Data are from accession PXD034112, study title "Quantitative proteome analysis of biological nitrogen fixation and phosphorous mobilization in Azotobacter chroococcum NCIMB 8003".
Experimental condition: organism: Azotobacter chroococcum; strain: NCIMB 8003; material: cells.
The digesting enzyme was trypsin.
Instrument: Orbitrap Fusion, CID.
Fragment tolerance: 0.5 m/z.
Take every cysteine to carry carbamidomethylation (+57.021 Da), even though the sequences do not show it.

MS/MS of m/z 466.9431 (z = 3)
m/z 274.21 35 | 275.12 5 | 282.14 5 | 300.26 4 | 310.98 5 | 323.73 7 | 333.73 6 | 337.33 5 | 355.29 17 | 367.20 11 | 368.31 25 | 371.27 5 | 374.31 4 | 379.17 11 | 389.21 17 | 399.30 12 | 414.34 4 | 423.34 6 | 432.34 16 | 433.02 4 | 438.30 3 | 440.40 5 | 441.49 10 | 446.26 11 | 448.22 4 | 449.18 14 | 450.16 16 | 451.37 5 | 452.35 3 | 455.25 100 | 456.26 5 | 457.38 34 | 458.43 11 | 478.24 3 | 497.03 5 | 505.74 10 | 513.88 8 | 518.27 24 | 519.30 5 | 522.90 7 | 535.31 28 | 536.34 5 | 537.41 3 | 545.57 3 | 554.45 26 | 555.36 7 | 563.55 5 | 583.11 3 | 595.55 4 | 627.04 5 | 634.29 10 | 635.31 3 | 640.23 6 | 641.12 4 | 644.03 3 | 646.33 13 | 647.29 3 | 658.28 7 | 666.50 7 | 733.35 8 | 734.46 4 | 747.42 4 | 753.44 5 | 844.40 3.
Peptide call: KLIIPTSQEDVR 99%
Elemental formula: C61H107N17O20 | Calculated mass: 1397.7878 Da | Error: +14.0 ppm | Intensity explained: 44% | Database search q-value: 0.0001 | Residues whose order the peaks leave open: K1-I3, I4-T6, V11-R12
Labelled peaks: 274.21 -> y2, 389.21 -> y3, 518.27 -> y4, 646.33 -> y5, 733.35 -> y6, 367.20 -> y6 2+, 522.90 -> y9 2+, 355.29 -> b3, 666.50 -> b6, 333.73 -> b6 2+, 753.44 -> b7, 441.49 -> b8 2+, 505.74 -> b9 2+, 457.38 -> y8-H2O 2+, 513.88 -> y9-H2O 2+, 368.31 -> b7-H2O 2+, 432.34 -> b8-H2O 2+, 554.45 -> b10-H2O 2+, 519.30 -> y4 13C, 647.29 -> y5 13C, 734.46 -> y6 13C